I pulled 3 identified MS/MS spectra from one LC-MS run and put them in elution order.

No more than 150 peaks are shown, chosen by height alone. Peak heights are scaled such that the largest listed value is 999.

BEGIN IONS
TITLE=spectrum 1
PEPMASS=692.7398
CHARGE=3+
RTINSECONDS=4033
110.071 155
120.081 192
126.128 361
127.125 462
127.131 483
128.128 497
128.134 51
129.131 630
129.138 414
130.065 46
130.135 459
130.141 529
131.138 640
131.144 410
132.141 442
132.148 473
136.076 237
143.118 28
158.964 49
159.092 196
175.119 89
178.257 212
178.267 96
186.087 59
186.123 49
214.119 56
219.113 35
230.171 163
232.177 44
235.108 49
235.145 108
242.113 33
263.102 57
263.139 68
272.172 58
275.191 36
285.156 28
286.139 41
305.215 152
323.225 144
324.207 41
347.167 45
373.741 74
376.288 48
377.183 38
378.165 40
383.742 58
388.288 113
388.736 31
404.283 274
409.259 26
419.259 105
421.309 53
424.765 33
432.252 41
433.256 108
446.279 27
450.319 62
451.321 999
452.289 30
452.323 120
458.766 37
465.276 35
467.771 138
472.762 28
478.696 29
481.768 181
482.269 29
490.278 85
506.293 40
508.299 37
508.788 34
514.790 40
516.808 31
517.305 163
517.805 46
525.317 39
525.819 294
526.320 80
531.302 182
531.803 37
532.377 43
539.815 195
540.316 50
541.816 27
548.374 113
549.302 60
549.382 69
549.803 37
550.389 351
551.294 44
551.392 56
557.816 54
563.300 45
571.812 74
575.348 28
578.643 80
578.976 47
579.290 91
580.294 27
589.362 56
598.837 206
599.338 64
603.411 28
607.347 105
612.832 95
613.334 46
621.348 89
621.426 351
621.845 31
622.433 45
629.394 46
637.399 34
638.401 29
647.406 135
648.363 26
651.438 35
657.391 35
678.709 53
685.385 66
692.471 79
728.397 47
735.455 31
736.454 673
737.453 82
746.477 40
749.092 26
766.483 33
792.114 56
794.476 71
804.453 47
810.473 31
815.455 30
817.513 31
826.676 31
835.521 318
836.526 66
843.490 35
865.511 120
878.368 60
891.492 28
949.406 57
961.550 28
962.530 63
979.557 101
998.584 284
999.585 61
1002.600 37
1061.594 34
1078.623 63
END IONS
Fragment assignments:
ion	m/z
y1	451.32
y4	736.45
reporter ion	131.14
reporter ion	129.13
reporter ion	130.14
reporter ion	128.13
reporter ion	127.13
reporter ion	132.15
reporter ion	127.13
reporter ion	130.14
reporter ion	132.14
reporter ion	129.14
reporter ion	131.14
reporter ion	126.13
y2	550.39
y3	621.43
y5	835.52
y6	998.58
immonium Y	136.08
b7^2+	539.82
immonium F	120.08
b7-NH3^2+	531.30
b6-NH3^2+	481.77
cleaved tag	305.22
b3	647.41
b5	865.51
y1 M+1	452.32
b5^2+	433.26
internal-VY-CO	235.15
b6	979.56
b8-NH3^2+	612.83
b8^2+	621.35
b6^2+	490.28
y4 M+1	737.45
b4	794.48
internal-VY	263.14
y5 M+1	836.53
b7	1078.62
b6-NH3	962.53
y6 M+1	999.59
internal-AN	186.09
internal-DF	263.10
internal-NV	214.12
y2 M+1	551.39
reporter ion	128.13
b7^2+ M+1	540.32
internal-DF-CO	235.11
internal-NV-CO	186.12
b10^2+	728.40
b8-NH3^2+ M+1	613.33
b3-H2O	629.39
y3 M+1	622.43
b2	532.38
internal-VDA	286.14
b3^2+	324.21
internal-YVD	378.17
internal-NVY	377.18
b7-NH3^2+ M+1	531.80
internal-FA	219.11
b7-NH3	1061.59
a4	766.48
y5-H2O	817.51
b8^2+ M+1	621.85
b4-H2O^2+	388.74
b6-NH3^2+ M+1	482.27
b6-H2O	961.55
internal-ANV	285.16
y3-H2O	603.41
y5-H2O^2+	409.26
Top hit: VK[TMTpro]DFANVYVDAVK[TMTpro]
Confidence: almost certain
Also possible: none

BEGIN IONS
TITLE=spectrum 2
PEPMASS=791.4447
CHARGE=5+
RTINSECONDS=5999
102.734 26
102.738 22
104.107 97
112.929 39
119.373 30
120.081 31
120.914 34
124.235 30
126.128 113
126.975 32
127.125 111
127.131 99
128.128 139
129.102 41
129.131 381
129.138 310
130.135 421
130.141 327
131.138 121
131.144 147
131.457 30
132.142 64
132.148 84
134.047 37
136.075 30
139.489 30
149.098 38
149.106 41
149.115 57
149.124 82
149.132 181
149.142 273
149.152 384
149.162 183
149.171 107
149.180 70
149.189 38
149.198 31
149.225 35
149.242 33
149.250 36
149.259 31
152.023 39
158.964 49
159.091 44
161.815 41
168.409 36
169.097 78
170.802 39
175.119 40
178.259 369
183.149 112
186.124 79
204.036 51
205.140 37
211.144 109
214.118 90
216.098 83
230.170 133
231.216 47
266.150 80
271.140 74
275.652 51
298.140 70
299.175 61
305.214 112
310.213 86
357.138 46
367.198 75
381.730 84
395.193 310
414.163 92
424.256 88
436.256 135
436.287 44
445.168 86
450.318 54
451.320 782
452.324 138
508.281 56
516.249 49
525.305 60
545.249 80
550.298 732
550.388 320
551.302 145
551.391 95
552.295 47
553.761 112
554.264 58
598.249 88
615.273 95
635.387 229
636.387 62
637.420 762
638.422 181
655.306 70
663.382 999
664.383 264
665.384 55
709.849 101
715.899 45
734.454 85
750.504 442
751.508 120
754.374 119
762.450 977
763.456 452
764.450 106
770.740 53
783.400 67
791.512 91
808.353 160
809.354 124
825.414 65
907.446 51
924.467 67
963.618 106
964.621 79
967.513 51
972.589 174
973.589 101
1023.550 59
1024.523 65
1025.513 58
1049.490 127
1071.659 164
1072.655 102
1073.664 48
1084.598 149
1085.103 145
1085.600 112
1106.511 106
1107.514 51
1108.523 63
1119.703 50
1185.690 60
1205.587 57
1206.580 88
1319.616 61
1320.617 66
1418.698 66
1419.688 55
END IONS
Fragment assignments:
ion	m/z
b3	663.38
b4	762.45
y1	451.32
y3	637.42
b2	550.30
b4 M+1	763.46
y4	750.50
reporter ion	130.14
reporter ion	129.13
reporter ion	130.14
y2	550.39
reporter ion	129.14
internal-PPAE	395.19
b3 M+1	664.38
a3	635.39
y3 M+1	638.42
b6	972.59
b7	1071.66
y18^2+	1084.60
reporter ion	131.14
y18^2+ M+1	1085.10
b2 M+1	551.30
reporter ion	128.13
y1 M+1	452.32
b1	436.26
reporter ion	131.14
y4 M+1	751.51
reporter ion	126.13
cleaved tag	305.21
internal-PI-CO	183.15
y18^2+ M+2	1085.60
reporter ion	127.13
internal-PI	211.14
y6	963.62
b7 M+1	1072.66
b6 M+1	973.59
reporter ion	127.13
y2 M+1	551.39
internal-PNSD	414.16
internal-VN	214.12
internal-NIVP	424.26
internal-NTND	445.17
internal-IVP	310.21
a4	734.45
reporter ion	132.15
internal-NT	216.10
internal-PPA	266.15
y6 M+1	964.62
internal-VN-CO	186.12
internal-PA	169.10
internal-GVN	271.14
internal-PAE	298.14
internal-PNSDLQ	655.31
reporter ion	132.14
a3 M+1	636.39
internal-PIVNT	525.31
b8	1185.69
b3 M+2	665.38
y8	1119.70
b7 M+2	1073.66
Top hit: [TMTpro]-MNIVPIVNTNDAVVPPAEPNSDLQGVNVISVK[TMTpro] as its M+1 isotope
Confidence: highly likely
Also possible: none

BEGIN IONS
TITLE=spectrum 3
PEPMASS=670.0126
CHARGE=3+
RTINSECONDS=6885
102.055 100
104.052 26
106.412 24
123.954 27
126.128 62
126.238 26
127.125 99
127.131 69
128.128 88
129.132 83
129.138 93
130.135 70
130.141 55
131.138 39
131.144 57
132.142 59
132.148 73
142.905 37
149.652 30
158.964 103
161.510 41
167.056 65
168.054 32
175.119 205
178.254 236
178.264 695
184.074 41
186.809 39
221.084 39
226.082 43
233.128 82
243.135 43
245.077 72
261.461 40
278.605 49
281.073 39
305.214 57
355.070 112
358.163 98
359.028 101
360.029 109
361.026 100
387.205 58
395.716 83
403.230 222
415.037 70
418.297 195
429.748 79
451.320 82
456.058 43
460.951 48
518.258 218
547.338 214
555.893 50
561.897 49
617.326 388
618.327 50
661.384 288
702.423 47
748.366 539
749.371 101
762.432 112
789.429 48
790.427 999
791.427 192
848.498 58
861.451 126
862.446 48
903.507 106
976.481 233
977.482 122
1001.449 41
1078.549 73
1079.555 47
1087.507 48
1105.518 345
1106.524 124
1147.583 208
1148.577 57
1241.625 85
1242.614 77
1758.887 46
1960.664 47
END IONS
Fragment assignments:
ion	m/z
b4	790.43
y6	748.37
y5	617.33
y9	1105.52
b3	661.38
y8	976.48
y3	403.23
y4	518.26
b2	547.34
b7	1147.58
y1	175.12
b1	418.30
b4 M+1	791.43
y7	861.45
y9 M+1	1106.52
y8 M+1	977.48
a4	762.43
b5	903.51
y6 M+1	749.37
immonium E	102.06
reporter ion	127.13
internal-IED	358.16
reporter ion	129.14
reporter ion	128.13
reporter ion	129.13
reporter ion	132.15
internal-ED	245.08
reporter ion	130.14
reporter ion	127.13
reporter ion	126.13
reporter ion	132.14
reporter ion	131.14
cleaved tag	305.21
b7 M+1	1148.58
reporter ion	130.14
y5 M+1	618.33
y9-H2O	1087.51
internal-EI	243.14
reporter ion	131.14
immonium M	104.05
Top hit: [TMTpro]-LQ[Deamidated]NEIEDLMVDVER
Confidence: highly likely
Also possible: none

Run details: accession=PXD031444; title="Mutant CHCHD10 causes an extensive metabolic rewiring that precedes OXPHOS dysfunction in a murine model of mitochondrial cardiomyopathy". In terms of species, the sample is from Mus musculus. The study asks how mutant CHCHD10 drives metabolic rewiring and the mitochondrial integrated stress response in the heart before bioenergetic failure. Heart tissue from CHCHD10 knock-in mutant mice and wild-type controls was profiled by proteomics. Experimental condition: material: heart. The digesting enzyme was trypsin. MS instrument: Orbitrap Fusion Lumos | fragmentation: HCD.